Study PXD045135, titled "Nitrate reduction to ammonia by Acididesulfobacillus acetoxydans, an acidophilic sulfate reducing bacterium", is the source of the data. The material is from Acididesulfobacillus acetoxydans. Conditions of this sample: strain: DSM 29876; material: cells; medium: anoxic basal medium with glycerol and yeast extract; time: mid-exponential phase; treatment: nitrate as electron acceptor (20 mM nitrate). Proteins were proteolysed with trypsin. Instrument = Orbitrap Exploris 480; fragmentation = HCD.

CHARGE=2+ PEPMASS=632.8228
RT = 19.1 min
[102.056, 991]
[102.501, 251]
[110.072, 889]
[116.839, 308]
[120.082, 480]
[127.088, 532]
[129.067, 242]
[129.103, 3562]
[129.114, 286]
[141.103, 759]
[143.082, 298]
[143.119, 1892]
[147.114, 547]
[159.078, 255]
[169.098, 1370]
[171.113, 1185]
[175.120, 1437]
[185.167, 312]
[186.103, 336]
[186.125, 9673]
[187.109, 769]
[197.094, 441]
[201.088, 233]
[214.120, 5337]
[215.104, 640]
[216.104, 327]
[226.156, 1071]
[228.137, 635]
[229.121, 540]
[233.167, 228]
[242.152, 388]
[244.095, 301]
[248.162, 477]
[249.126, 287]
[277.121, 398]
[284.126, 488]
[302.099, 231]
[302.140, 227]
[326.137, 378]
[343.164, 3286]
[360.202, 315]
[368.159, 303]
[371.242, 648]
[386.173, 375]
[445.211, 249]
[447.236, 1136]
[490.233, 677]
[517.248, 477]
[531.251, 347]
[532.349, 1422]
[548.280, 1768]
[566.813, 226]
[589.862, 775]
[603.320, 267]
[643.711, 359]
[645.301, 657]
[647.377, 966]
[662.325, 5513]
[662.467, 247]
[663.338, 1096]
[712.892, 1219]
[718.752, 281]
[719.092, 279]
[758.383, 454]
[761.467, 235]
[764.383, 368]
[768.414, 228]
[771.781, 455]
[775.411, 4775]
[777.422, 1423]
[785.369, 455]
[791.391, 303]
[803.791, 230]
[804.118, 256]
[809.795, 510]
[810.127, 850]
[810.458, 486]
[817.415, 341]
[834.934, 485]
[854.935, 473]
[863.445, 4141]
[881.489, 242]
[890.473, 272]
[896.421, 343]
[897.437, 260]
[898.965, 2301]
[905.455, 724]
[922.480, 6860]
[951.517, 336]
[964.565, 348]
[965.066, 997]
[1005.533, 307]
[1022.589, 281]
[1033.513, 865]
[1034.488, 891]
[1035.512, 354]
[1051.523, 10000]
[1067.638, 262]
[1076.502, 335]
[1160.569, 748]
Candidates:
- NVEFLNTSNAR - near certain
Mods: none | Intensity explained: 57% | Backbone bonds with an ion: 8 of 10 | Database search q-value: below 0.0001 | Taxon: Acididesulfobacillus acetoxydans | Residues the ladder does not order: N1-V2, N9-A10
Fragment ions:
  175.120 y1+
  360.202 y3+
  447.236 y4+
  548.280 y5+
  662.325 y6+
  775.411 y7+
  922.480 y8+
  1051.523 y9+
  214.120 b2+
  343.164 b3+
  490.233 b4+
  603.320 b5+
  531.251 y5-NH3+
  645.301 y6-NH3+
  758.383 y7-NH3+
  905.455 y8-NH3+
  1033.513 y9-H2O+
  1034.488 y9-NH3+
  197.094 b2-NH3+
  326.137 b3-NH3+
  186.125 a2+
  228.137 internal LN
  229.121 internal VE
  249.126 internal EF-CO
  277.121 internal EF
  102.056 imm. E
  120.082 imm. F
  129.114 imm. R